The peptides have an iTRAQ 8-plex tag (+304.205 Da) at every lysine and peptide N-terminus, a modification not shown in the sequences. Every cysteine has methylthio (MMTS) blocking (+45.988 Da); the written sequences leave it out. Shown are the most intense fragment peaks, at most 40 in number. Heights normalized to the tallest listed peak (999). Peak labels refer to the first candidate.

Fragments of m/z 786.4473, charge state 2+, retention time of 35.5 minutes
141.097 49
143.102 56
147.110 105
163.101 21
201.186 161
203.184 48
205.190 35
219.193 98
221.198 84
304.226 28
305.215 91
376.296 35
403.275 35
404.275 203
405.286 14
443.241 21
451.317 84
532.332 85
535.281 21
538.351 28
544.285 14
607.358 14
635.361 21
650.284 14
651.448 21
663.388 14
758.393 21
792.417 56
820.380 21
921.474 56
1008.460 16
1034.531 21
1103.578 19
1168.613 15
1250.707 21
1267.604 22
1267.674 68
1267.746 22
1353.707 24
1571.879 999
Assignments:
b1	404.275
y1	451.317
b2	532.332
y2	538.351
b3	663.388
b4	792.417
b5	921.474
b6	1034.531
b7-H2O	1103.578
y7	1168.613
p	1571.879
Peptide call: VQMEELSK
Assignment confidence: 0.99
Modified residues: only the fixed ones
Formula: C54[13C]14H118N16[15N]2O21S
Precursor error: -3.2 ppm
Explained intensity: 57%
From protein: Plectin (PLEC, Q15149)
Location: 2372-2379
Species: Homo sapiens
Residues whose order the peaks leave open: none

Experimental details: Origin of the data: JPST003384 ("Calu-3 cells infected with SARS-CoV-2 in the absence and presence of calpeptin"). Sample organism: Homo sapiens. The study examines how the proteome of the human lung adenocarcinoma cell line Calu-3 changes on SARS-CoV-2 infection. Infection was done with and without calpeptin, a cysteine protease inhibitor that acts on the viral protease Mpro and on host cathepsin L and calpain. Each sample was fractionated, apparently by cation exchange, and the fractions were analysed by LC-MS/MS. Sample conditions: strain: Calu-3; material: cells. Proteins were digested with trypsin. Run on TripleTOF 5600.